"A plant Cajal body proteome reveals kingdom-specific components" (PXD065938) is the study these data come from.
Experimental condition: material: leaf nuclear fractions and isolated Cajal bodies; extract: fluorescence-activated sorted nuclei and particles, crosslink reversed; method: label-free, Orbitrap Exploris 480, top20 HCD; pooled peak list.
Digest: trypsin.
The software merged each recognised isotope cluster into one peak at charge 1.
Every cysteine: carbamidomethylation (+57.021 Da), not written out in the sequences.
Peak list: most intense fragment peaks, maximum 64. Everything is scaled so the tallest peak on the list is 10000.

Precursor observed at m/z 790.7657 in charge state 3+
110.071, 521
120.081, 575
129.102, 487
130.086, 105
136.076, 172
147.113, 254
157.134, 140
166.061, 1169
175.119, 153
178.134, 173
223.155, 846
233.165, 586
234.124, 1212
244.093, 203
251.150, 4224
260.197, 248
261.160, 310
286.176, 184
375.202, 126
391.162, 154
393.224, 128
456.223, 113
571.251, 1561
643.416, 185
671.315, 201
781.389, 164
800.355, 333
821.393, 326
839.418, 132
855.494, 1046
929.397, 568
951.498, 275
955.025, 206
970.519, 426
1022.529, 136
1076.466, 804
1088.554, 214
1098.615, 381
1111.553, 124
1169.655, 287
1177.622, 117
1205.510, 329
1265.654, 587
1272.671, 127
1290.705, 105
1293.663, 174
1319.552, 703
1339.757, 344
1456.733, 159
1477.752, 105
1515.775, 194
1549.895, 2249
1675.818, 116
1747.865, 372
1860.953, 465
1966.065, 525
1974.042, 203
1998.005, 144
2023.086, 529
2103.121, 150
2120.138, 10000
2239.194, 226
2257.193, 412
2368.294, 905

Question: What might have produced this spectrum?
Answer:
1. LHPGGPFDPLGLAKDPDQAAILK: 99%

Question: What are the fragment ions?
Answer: y1 147.113, y2 260.197, y6 643.416, y8 855.494, y9 970.519, y10 1098.615, y11 1169.655, y13 1339.757, y15 1549.895, y18^2 955.025, y19 1966.065, y20 2023.086, y21 2120.138, y22 2257.193, b2 251.150, b8 821.393, b11 1088.554, b13 1272.671, b20 1998.005, y1-18 129.102, y1-17 130.086, y21-17 2103.121, y22-18 2239.194, a2 223.155, DQ internal 244.093, PGGPF internal 456.223, PGGPFD internal 571.251, immonium H 110.071, immonium F 120.081

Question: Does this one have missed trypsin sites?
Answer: Uncut after K14; total 1.

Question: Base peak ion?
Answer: Ion: y21. m/z: 2120.138. Corresponds to the last 21 residues (PGGPFDPLGLAKDPDQAAILK), charge 1+.

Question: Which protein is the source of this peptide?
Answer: Chlorophyll a-b binding protein, chloroplastic (LOC104230300, A0A1U7WVM1, Nicotiana sylvestris), residues 205 to 227; the same sequence is also encoded elsewhere (other genes: 1).

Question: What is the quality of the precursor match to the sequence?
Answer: The error is +0.4 ppm relative to the theoretical m/z of 790.7654.